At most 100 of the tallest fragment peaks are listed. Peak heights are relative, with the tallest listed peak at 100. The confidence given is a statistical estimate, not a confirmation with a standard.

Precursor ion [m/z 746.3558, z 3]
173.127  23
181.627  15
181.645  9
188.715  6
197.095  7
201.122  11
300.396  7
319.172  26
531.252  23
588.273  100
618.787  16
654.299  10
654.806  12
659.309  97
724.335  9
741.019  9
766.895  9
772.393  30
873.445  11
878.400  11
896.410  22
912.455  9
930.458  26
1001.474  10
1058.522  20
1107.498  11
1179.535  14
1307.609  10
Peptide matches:
1. SIEEVHGGSPWGAGTLAGPDGSR (99%)
Calculated monoisotopic mass: 2236.0509 Da
Mass error: -2.4 ppm
Backbone bonds with an ion: 11 of 22
Taxon: Saccharomyces cerevisiae
Observed mass: 2236.046 Da
Termini: one end was not made by the enzyme
Order taken from the database: S1-I2, E3-S9, P10-W11, P19-D20, G21-R23
Annotated peaks: a2 173.127, b2 201.122, y3 319.172, y5 531.252, y6 588.273, b12++ 618.787, b13++ 654.299, b13++ isotope 654.806, y7 659.309, b15-H2O++ 724.335, y8 772.393, y9 873.445, b9-H2O 878.400, b9 896.410, y10-H2O 912.455, y10 930.458, y12 1058.522, b11 1179.535, b13 1307.609

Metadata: The sample analysed here came from Saccharomyces cerevisiae. The proteins had been digested by trypsin. Spectra were recorded on Orbitrap Eclipse using HCD fragmentation.